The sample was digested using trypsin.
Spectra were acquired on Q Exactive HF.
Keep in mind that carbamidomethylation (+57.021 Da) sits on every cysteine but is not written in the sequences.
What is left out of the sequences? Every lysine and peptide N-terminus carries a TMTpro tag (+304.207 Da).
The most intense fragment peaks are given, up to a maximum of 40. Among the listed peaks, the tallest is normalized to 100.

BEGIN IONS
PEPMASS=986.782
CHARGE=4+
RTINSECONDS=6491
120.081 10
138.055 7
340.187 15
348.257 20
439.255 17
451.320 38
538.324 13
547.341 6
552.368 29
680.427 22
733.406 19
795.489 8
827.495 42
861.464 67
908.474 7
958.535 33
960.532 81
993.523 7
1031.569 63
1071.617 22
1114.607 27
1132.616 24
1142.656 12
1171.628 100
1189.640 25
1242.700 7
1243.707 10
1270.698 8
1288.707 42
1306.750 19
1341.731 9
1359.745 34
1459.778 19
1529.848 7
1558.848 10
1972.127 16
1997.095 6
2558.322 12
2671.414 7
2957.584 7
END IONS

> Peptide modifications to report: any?
No reportable modification.

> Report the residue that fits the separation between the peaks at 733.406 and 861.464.
A difference of 128.058 is observed; it matches glutamine (Q), residue mass 128.059.

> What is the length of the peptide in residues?
It contains 32 residues.

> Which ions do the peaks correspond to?
mz,ion
451.320,y1 +K
552.368,y2 +T
680.427,y3 +Q
827.495,y4 +F
958.535,y5 +M
1071.617,y6 +L
1142.656,y7 +A
1243.707,y8 +T
1459.778,y10 +SE
1558.848,y11 +V
1997.095,y15
547.341,b2 +LE
733.406,b4 +AD
861.464,b5 +Q
960.532,b6 +V
1031.569,b7 +A
1132.616,b8 +T
1189.640,b9 +G
1288.707,b10 +V
1359.745,b11 +A
1529.848,b13 +IG
1114.607,b8-H2O
1171.628,b9-H2O
1270.698,b10-H2O
1341.731,b11-H2O
340.187,internal PLE
439.255,internal VPLE
538.324,internal PLEVV
120.081,immonium F

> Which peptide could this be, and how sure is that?
LEADQVATGVAIGMGMVPLEVVSETALMFQTK (very high, 99%)

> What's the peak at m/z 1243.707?
The peak at m/z 1243.707 belongs to y8, i.e. the last 8 residues (TALMFQTK), charge 1+.